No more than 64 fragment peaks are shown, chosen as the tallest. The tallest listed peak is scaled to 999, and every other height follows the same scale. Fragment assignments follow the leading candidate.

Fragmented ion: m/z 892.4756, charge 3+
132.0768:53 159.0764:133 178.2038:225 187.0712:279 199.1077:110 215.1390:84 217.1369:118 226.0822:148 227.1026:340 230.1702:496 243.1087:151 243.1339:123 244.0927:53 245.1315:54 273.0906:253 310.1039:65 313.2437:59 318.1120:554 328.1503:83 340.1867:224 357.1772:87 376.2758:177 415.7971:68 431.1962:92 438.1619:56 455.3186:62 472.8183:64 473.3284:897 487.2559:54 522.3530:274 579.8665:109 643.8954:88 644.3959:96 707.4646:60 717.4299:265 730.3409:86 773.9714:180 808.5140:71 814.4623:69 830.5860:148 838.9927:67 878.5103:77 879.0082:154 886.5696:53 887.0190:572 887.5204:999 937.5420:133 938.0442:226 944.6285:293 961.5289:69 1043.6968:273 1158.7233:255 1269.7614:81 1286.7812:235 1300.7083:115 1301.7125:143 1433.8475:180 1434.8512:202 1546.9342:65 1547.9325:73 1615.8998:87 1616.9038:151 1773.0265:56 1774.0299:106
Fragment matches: 376.28: y1 +K(tmt), 473.33: y2 +P, 830.59: y3 +K(tmt), 415.80: y3++, 944.63: y4 +N, 472.82: y4++, 1043.70: y5 +V, 522.35: y5++, 1158.72: y6 +D, 579.87: y6++, 1286.78: y7 +Q, 643.90: y7++, 1433.85: y8 +F, 717.43: y8++, 1546.93: y9 +L, 773.97: y9++, 1773.03: y11 +PE, 887.02: y11++, 937.54: y12++ +T, 187.07: b2 +DA, 318.11: b3 +M, 431.20: b4 +L, 455.32: y2-H2O, 1269.76: y7-NH3, 878.51: y11-NH3++, 159.08: a2, 199.11: internal TP, 215.14: internal LE-CO, 217.14: internal ML-CO, 226.08: internal EN-H2O, 227.10: internal PE, 243.11: internal NQ, 243.13: internal LE, 244.09: internal EN, 245.13: internal ML, 328.15: internal TPE, 340.19: internal PEL, 357.18: internal LEN, 487.26: internal PELF, 730.34: internal PELFQD, 230.17: whole tag, 644.40: y7++ iso1, 879.01: y11-NH3++ iso1, 887.52: y11++ iso1, 938.04: y12++ iso1, 1434.85: y8 iso1, 1547.93: y9 iso1, 1774.03: y11 iso1
Top hit: DAMLENQTPELFQDVNK(tmt)PK(tmt) (very strong)
Chemical formula: C112[13C]8H193N27[15N]2O37S; Calculated mass: 2674.4042 Da; Mass error: +0.3 ppm; Cleavages seen: 14 of 18; From protein: Fatty acid synthase (Fasn, P19096); Protein positions: 1970-1988; Taxon: Mus musculus; Measured neutral mass: 2674.405 Da

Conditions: The specimen is from Mus musculus. Study of how liver-specific loss of the biotin ligase Hlcs, which removes all biotin-dependent carboxylation, changes the liver proteome. Livers of 24 h fasted Hlcs floxed mice injected with eGFP (control) or iCre virus were pooled in one TMT 10-plex set and fractionated into 24 fractions. Recorded for this sample: run type: fraction series; material: liver; genotype: Hlcs floxed; time: 24 h fasted; tmt mix: eGFP-injected control and iCre-injected Hlcs liver knockout; fraction: 14. Proteins were cut into peptides with trypsin. The spectra come from Orbitrap Fusion Lumos, and fragmentation was by HCD.